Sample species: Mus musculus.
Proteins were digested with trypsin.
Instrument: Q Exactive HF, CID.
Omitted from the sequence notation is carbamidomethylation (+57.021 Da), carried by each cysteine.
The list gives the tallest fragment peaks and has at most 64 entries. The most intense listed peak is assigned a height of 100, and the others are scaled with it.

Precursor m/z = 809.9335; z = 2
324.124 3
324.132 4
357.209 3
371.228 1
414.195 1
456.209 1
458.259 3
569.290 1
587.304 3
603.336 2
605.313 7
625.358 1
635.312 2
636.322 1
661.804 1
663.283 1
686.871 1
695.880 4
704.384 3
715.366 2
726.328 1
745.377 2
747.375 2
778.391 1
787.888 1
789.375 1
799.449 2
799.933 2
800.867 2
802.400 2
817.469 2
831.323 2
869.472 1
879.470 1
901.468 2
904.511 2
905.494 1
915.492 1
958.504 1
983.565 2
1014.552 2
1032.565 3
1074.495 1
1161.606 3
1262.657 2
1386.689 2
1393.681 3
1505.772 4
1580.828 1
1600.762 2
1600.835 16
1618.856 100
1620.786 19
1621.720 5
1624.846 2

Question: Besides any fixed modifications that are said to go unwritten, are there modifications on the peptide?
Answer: None to report.

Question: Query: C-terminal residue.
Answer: The residue is lysine (K).

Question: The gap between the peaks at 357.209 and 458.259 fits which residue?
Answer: The interval measures 101.050 and matches threonine (T), residue mass 101.048.

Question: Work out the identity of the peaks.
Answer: 605.313 (y5) | 704.384 (y6) | 817.469 (y7) | 904.511 (y8) | 1032.565 (y9) | 1161.606 (y10) | 1262.657 (y11) | 695.880 (y12++) | 1505.772 (y13) | 357.209 (b3) | 458.259 (b4) | 587.304 (b5) | 715.366 (b6) | 802.400 (b7) | 915.492 (b8) | 1014.552 (b9) | 371.228 (y3-H2O) | 799.449 (y7-H2O) | 686.871 (y12-H2O++) | 569.290 (b5-H2O) | 1618.856 (parent)

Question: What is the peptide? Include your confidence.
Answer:
#1 LDKTEQSLVSELEK [almost certain, 99%]

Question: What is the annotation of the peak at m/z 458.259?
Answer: m/z 458.259 corresponds to b4, i.e. the first 4 residues (LDKT), charge 1+.

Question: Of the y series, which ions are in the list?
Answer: y5, y6, y7, y8, y9, y10, y11, y12 and y13.